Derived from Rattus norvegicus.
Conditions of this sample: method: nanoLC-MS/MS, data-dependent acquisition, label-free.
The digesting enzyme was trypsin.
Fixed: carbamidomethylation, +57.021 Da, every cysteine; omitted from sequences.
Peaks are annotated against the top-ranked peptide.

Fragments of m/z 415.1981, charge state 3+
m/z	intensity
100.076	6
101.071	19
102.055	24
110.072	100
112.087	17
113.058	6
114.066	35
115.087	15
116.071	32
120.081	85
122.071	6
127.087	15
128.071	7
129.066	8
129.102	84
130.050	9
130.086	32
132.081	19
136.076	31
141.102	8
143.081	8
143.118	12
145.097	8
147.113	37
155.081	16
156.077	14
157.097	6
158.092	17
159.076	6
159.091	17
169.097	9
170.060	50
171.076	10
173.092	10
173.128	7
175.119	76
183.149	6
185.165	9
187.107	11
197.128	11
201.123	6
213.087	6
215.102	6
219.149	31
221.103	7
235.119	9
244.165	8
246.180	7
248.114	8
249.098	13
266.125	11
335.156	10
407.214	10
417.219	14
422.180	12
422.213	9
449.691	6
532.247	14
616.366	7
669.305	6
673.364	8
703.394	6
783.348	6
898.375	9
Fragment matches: imm Q (101.071); imm H (110.072); imm R-NH3 (112.087); imm F (120.081); y1-NH3 (158.092); y1 (175.119); a2 (219.149); y5++ (335.156); y3 (417.219); y7++ (449.691); y4 (532.247); y5 (669.305); y6 (783.348); y7 (898.375)
Sequence: VFVDNHDNQR
Assignment confidence: 99%
Modified residues: none; Formula: C52H78N18O18; Monoisotopic mass: 1242.5741 Da; Precursor error: -1.3 ppm